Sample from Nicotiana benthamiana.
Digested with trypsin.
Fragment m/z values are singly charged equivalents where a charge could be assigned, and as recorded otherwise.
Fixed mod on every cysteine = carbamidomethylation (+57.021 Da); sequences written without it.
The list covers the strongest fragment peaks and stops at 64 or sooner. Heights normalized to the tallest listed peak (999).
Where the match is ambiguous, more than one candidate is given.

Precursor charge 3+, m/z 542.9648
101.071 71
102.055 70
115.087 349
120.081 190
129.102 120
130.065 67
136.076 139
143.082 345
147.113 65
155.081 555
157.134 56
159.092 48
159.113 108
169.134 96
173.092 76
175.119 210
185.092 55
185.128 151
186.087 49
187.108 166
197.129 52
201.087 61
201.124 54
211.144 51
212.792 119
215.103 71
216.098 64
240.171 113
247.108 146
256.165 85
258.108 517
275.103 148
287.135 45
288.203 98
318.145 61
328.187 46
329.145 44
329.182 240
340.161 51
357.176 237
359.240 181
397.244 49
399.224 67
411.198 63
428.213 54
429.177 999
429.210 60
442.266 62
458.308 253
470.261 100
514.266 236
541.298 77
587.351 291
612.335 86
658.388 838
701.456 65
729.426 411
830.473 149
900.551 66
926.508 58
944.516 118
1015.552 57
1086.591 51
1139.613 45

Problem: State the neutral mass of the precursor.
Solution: Applying (m/z − 1.00728) × 3 yields 1625.873 Da.

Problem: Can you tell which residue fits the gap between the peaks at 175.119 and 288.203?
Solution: The residue matching the gap of 113.084 is leucine or isoleucine (L/I), residue mass 113.084.

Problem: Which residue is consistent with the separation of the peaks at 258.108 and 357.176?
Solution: Difference 99.068, in line with valine (V) (residue mass 99.068).

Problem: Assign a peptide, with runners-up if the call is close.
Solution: AADVIAAANTAAEVALR, 0.99

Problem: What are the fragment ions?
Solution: 175.119 -> y(1) | 288.203 -> y(2) | 359.240 -> y(3) | 458.308 -> y(4) | 587.351 -> y(5) | 658.388 -> y(6) | 729.426 -> y(7) | 830.473 -> y(8) | 944.516 -> y(9) | 1015.552 -> y(10) | 1086.591 -> y(11) | 143.082 -> b(2) | 258.108 -> b(3) | 357.176 -> b(4) | 470.261 -> b(5) | 541.298 -> b(6) | 612.335 -> b(7) | 926.508 -> y(9)-H2O | 1139.613 -> y(12)-H2O | 115.087 -> a(2) | 329.182 -> a(4) | 442.266 -> a(5) | 155.081 -> internal TA-H2O | 157.134 -> internal IA-CO | 173.092 -> internal TA | 185.128 -> internal IA | 186.087 -> internal AN | 187.108 -> internal DV-CO | 201.087 -> internal AE | 215.103 -> internal DV | 216.098 -> internal NT | 256.165 -> internal IAA | 287.135 -> internal ANT | 328.187 -> internal DVI | 399.224 -> internal ADVI | 102.055 -> imm(E)

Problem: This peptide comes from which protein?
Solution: ERBB-3 BINDING PROTEIN 1 (LOC104223493, A0A1U7VZQ1, Nicotiana sylvestris), residues 137 to 153; number of other genes with the same peptide: 1.